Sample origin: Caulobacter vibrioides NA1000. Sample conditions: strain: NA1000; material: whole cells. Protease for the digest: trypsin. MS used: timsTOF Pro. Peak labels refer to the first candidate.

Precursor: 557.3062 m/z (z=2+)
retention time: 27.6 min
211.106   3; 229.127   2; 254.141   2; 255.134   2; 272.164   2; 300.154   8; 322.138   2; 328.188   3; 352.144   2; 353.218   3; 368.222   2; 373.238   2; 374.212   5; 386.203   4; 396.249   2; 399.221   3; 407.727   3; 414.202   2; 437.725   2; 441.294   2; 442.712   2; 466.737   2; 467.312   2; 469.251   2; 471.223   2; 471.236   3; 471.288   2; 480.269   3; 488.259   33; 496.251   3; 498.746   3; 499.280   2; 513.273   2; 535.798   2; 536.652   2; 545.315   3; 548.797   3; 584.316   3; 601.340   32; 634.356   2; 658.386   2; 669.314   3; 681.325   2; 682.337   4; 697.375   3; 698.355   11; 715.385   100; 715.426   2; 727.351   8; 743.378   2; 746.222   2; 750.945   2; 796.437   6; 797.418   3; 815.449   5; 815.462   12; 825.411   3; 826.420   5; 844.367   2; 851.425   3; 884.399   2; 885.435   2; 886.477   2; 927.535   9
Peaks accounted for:
ion	m/z
y2-NH3	229.127
a3	272.164
b3	300.154
int. DIV	328.188
y3	374.212
b4	399.221
y7 2+	407.727
y4-NH3	471.236
y4	488.259
b5	513.273
p-NH3 2+	548.797
y5-NH3	584.316
y5	601.340
y6-NH3	698.355
y6	715.385
y7-NH3	797.418
b8-NH3	851.425
y8	927.535
Interpretation: ADIVNLNQAR - 99%
Matched intensity: 65% | Source protein: DUF4169 domain-containing protein (CCNA_01599, A0A0H3C9U9) | Residues: 2-11 | Protein's organism: Caulobacter vibrioides | Residues whose order the peaks leave open: A1-D2, Q8-R10